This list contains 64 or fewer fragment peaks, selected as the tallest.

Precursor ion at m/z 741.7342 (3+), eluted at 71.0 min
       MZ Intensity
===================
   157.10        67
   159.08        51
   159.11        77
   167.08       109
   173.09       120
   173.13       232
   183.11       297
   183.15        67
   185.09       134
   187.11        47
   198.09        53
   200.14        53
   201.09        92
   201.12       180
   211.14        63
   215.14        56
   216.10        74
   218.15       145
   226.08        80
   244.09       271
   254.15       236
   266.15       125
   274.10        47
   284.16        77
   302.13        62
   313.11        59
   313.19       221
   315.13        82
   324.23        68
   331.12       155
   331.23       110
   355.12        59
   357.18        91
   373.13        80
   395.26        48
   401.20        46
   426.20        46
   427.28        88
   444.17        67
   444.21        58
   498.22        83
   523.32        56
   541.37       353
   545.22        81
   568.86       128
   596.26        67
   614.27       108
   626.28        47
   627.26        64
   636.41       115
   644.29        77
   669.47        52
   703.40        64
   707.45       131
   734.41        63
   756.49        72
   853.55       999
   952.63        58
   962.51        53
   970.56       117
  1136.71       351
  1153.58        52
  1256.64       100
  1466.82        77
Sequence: VTAENEIGTGDPSVPSKPILAK
Confidence in the match: 0.99
Could also be: none
Molecular formula: C97H163N25O34
Theoretical neutral mass: 2222.1794 Da
Error: +0.6 ppm
Backbone bonds with an ion: 12 of 21
Source protein: Titin isoform X1 (ttn.1, A0AC58GHJ4)
Residues: 11365-11386
Order not shown by the fragments: V1-T2, A3-E4, N5-E6, G8-D11, P12-S13, P18-I19, A21-K22
Ion assignments: 218.15: y2 +AK; 331.23: y3 +L; 541.37: y5 +PI; 669.47: y6 +K; 756.49: y7 +S; 853.55: y8 +P; 427.28: y8^2+; 952.63: y9 +V; 1136.71: y11 +PS; 568.86: y11^2+; 1466.82: y15; 201.12: b2 +VT; 401.20: b4 +AE; 644.29: b6 +NE; 200.14: y2-18; 183.11: b2-18; 254.15: b3-18; 498.22: b5-17; 626.28: b6-18; 627.26: b6-17; 173.13: a2; 157.10: internal PS-28; 159.08: internal GT; 159.11: internal SV-28; 167.08: internal PS-18; 173.09: internal TA; 183.15: internal PI-28; 185.09: internal PS; 187.11: internal SV; 198.09: internal GTG-18; 201.09: internal AE; 211.14: internal PI; 216.10: internal GTG; 226.08: internal EN-18; 244.09: internal EN; 266.15: internal PSV-18; 274.10: internal TGD; 284.16: internal PSV; 302.13: internal TAE; 313.19: internal PSK; 315.13: internal AEN; 324.23: internal PIL; 331.12: internal GTGD; 355.12: internal ENE-18; 357.18: internal NEI; 373.13: internal ENE; 395.26: internal PILA; 444.17: internal AENE; 636.41: internal PSKPIL

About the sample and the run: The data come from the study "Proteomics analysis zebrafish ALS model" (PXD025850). The biological source of the sample is Danio rerio. Experimental condition: material: whole larvae; time: 6 days post fertilization. The proteins were cleaved with trypsin. Tandem mass spectra were obtained on Q Exactive.